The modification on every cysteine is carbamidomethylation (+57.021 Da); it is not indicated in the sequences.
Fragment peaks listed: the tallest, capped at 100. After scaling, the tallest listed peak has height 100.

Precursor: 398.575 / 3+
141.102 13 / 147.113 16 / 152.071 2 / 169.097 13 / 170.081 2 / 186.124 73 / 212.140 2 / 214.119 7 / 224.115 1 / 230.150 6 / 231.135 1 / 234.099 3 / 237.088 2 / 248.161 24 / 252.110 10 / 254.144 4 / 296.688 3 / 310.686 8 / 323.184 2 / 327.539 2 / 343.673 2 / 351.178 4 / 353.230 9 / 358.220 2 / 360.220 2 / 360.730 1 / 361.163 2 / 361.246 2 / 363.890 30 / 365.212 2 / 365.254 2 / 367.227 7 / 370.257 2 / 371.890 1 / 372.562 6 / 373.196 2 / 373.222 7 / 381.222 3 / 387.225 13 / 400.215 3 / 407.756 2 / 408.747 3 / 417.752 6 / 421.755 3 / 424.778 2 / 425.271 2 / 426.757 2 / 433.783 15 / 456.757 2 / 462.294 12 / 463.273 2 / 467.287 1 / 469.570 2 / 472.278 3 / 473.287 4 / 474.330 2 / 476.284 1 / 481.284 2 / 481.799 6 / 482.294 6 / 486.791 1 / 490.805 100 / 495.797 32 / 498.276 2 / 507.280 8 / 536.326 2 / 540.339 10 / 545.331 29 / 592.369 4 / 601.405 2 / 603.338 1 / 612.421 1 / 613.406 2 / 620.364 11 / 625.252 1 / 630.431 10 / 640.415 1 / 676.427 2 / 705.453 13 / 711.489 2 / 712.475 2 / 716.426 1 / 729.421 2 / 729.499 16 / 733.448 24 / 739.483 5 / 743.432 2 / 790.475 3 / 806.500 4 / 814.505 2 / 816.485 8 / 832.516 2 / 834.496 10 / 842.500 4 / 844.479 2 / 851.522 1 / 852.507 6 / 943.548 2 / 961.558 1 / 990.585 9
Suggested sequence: NVGGHVRLITK (very high)
Share of listed intensity explained: 47%
Cleavages seen: 10 of 10
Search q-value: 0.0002
Protein match: DNA annealing helicase and endonuclease ZRANB3 (ZRANB3, Q5FWF4)
Location: 849-859
Observed mass: 1192.703 Da
Peak labels:
y1: 147.113
y2: 248.161
y3: 361.246
y4: 474.330
y5: 630.431
y6: 729.499
y6++: 365.254
y7++: 433.783
y8++: 462.294
y9++: 490.805
y9+++: 327.539
y10++: 540.339
b2: 214.119
y2-H2O: 230.150
y2-NH3: 231.135
y5-H2O: 612.421
y5-NH3: 613.406
y6-H2O: 711.489
y6-NH3: 712.475
y7-H2O++: 424.778
y7-NH3++: 425.271
y9-H2O++: 481.799
y9-NH3++: 482.294
a2: 186.124
internal GGH: 252.110
internal VGGH: 351.178

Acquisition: The study's record names Homo sapiens and Mus musculus. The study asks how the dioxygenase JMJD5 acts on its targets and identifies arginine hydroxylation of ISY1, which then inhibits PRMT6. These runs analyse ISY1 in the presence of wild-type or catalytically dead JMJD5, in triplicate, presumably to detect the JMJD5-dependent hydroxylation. The sample: genotype: JMJD5 wild type. The sample was digested using trypsin. Instrument used: Orbitrap Fusion Lumos. Fragmentation used: HCD.